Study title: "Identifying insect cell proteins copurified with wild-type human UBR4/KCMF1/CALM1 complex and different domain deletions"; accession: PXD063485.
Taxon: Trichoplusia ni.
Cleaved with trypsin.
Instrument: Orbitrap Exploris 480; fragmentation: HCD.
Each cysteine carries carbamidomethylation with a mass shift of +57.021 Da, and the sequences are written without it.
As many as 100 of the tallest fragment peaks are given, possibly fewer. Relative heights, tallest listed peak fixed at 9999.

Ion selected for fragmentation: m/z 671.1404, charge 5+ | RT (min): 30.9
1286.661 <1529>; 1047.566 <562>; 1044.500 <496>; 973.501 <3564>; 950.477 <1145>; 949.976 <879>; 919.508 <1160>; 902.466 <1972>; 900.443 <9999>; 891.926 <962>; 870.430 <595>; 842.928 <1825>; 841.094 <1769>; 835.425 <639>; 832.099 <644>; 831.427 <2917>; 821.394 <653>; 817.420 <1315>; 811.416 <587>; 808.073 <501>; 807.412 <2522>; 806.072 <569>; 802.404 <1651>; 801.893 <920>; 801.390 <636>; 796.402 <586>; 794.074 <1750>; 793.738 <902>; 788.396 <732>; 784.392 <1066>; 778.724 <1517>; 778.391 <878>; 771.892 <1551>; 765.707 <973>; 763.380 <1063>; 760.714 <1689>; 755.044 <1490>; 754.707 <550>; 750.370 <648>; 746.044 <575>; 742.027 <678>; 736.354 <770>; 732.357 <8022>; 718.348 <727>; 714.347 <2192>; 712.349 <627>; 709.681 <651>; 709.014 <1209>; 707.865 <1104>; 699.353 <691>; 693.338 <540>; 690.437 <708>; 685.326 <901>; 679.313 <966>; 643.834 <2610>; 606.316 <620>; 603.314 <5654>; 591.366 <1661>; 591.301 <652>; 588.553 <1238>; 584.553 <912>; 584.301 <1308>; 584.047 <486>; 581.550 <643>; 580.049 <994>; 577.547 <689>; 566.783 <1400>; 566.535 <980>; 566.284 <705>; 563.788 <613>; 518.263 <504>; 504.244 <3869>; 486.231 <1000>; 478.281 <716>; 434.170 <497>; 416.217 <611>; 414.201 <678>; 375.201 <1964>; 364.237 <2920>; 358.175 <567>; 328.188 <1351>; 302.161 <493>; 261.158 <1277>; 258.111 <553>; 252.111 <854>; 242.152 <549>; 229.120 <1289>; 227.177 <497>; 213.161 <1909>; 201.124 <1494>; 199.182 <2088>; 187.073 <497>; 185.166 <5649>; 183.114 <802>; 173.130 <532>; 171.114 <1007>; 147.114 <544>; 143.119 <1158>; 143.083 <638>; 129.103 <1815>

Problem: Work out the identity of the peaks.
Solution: 129.10 y1-H2O; 147.11 y1; 199.18 a2; 227.18 b2; 242.15 int(VAA); 261.16 y2; 302.16 y5^2+; 328.19 int(VEV); 358.18 y3-NH3; 364.24 b3; 375.20 y3; 414.20 int(PTNT); 416.22 y7^2+; 478.28 b4; 486.23 y4-H2O; 504.24 y4; 591.37 b5; 603.31 y5; 690.44 b6; 714.35 y6-H2O; 732.36 y6; 760.71 b20^3+; 793.74 b21^3+; 794.07 b21^3+ isotope; 801.39 b14^2+; 801.89 b14^2+ isotope; 817.42 b22^3+; 831.43 y7; 841.09 b23^3+; 902.47 y8; 919.51 b8; 973.50 y9; 1047.57 b9

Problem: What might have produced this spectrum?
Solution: LIHNLVNDQHTNSDHKPTNTVAAVEVENNK
Confidence in the match: 0.99
Alternative assignments: none found

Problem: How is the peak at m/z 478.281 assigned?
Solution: m/z 478.281: b4, the first 4 residues (LIHN), charge 1+.